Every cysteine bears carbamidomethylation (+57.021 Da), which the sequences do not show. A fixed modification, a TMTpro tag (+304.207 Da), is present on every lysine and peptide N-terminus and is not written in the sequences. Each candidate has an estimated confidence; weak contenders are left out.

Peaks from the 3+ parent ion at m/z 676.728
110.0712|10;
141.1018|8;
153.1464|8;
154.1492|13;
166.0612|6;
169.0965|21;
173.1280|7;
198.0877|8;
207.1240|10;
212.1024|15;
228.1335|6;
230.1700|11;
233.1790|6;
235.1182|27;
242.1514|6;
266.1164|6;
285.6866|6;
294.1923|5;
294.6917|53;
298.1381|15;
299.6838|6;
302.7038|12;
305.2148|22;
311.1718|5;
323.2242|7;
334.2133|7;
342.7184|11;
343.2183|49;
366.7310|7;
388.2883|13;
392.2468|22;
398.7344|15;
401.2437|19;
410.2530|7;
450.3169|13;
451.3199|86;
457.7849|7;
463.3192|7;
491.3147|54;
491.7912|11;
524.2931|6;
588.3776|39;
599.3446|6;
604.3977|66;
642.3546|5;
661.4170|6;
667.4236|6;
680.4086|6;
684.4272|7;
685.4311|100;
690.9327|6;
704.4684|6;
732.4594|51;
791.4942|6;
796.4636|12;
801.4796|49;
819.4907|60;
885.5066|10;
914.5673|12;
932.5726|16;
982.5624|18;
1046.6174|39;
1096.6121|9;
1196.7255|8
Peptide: SVLQSINPAEPHK
Reliability: almost certain
Modified residues: only the fixed ones | Formula: C78[13C]14H152N20[15N]4O26 | Calculated monoisotopic mass: 2027.1661 Da | Explained intensity: 79% | Bonds covered: 11 of 12 | Protein: Semaphorin-7A (SEMA7A, O75326) | Residues: 527-539 | Species: Homo sapiens | Measured neutral mass: 2027.162 Da
Fragment assignments: 110.07 Imm-H, 141.10 int(PA-CO), 169.10 int(PA), 207.12 int(PH-CO), 212.10 int(NP), 228.13 int(IN), 235.12 int(PH), 242.15 int(LQ), 294.69 y2++, 298.14 int(PAE), 305.21 intact tag, 343.22 y3++, 392.25 b1, 398.73 y4-H2O++, 451.32 y1, 463.32 a2, 491.31 b2, 491.79 y6++, 588.38 y2, 604.40 b3, 667.42 y3-H2O, 685.43 y3, 732.46 b4, 791.49 a5, 796.46 y4-H2O, 801.48 b5-H2O, 819.49 b5, 885.51 y5, 914.57 b6-H2O, 932.57 b6, 982.56 y6, 1046.62 b7, 1096.61 y7

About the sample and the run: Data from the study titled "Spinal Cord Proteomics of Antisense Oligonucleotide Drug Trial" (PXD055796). The sample was obtained from Homo sapiens. Sample details: run type: fraction series; material: spinal cord tissue; extract: high-pH reversed-phase peptide fraction; fraction: 06. Peptides were produced with trypsin as the protease. Fragmentation: HCD; instrument: Orbitrap Astral.